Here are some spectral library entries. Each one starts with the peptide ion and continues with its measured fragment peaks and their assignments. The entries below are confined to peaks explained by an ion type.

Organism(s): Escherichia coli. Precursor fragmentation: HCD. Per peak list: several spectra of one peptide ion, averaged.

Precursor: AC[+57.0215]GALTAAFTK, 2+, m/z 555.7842
  mass:120.081 | relInt:32 | id:immonium F
  mass:129.102 | relInt:74 | id:y1-H2O
  mass:130.086 | relInt:17 | id:y1-NH3
  mass:147.113 | relInt:33 | id:y1
  mass:157.134 | relInt:16 | id:int(AL-CO)
  mass:173.092 | relInt:10 | id:int(TA)
  mass:185.129 | relInt:12 | id:int(AL)
  mass:204.080 | relInt:35 | id:a2
  mass:215.139 | relInt:24 | id:int(LT)
  mass:218.059 | relInt:11 | id:int(C[+57.0215]G)
  mass:232.075 | relInt:48 | id:b2
  mass:248.160 | relInt:32 | id:y2
  mass:289.096 | relInt:62 | id:b3
  mass:395.229 | relInt:30 | id:y3
  mass:466.266 | relInt:24 | id:y4
  mass:467.263 | relInt:12 | id:y4 isotope
  mass:537.304 | relInt:26 | id:y5
  mass:638.351 | relInt:52 | id:y6
  mass:751.435 | relInt:42 | id:y7
  mass:822.472 | relInt:18 | id:y8
  mass:879.493 | relInt:100 | id:y9
Probability correct: 0.99

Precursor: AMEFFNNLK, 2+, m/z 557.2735
  mass:84.045 | relInt:12 | id:immonium E-H2O
  mass:84.081 | relInt:14 | id:immonium K-NH3
  mass:86.097 | relInt:100 | id:immonium L/I
  mass:102.055 | relInt:9 | id:immonium E
  mass:104.053 | relInt:7 | id:immonium M
  mass:120.081 | relInt:31 | id:immonium F
  mass:129.102 | relInt:18 | id:y1-H2O
  mass:130.086 | relInt:9 | id:y1-NH3
  mass:147.113 | relInt:18 | id:y1
  mass:175.090 | relInt:32 | id:a2
  mass:203.085 | relInt:14 | id:b2
  mass:260.197 | relInt:6 | id:y2
  mass:488.283 | relInt:7 | id:y4
  mass:635.352 | relInt:8 | id:y5
  mass:782.419 | relInt:9 | id:y6
  mass:911.462 | relInt:8 | id:y7
Probability correct: 0.99

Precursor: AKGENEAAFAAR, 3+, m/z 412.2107
  mass:87.056 | relInt:15 | id:immonium N
  mass:102.055 | relInt:36 | id:immonium E
  mass:112.087 | relInt:9 | id:immonium R-NH3
  mass:115.087 | relInt:17 | id:int(AA-CO)
  mass:120.081 | relInt:100 | id:b3-H2O 2+
  mass:143.081 | relInt:9 | id:int(AA)
  mass:158.092 | relInt:23 | id:y1-NH3
  mass:175.119 | relInt:83 | id:y1
  mass:200.139 | relInt:15 | id:b2
  mass:229.130 | relInt:16 | id:y2-NH3
  mass:232.635 | relInt:9 | id:y4 2+
  mass:246.156 | relInt:23 | id:y2
  mass:300.167 | relInt:12 | id:y3-NH3
  mass:317.193 | relInt:70 | id:y3
  mass:464.262 | relInt:94 | id:y4
  mass:483.221 | relInt:10 | id:b5-NH3
  mass:500.246 | relInt:14 | id:b5
  mass:535.299 | relInt:99 | id:y5
  mass:606.336 | relInt:19 | id:y6
  mass:612.263 | relInt:13 | id:b6-NH3
  mass:629.288 | relInt:35 | id:b6
  mass:700.325 | relInt:12 | id:b7
Probability correct: 0.98

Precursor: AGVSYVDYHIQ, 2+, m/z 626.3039
  mass:110.072 | relInt:100 | id:immonium H
  mass:129.066 | relInt:23 | id:b2
  mass:136.076 | relInt:91 | id:immonium Y
  mass:147.076 | relInt:22 | id:y1
  mass:228.134 | relInt:31 | id:b3
  mass:244.129 | relInt:22 | id:int(GVS)
  mass:397.219 | relInt:61 | id:y3
  mass:414.214 | relInt:26 | id:int(YHI)
  mass:416.156 | relInt:49 | id:int(DYH)
  mass:515.225 | relInt:39 | id:int(VDYH)
  mass:560.284 | relInt:40 | id:y4
  mass:675.309 | relInt:38 | id:y5
  mass:774.378 | relInt:39 | id:y6
  mass:1024.473 | relInt:33 | id:y8
Probability correct: 0.99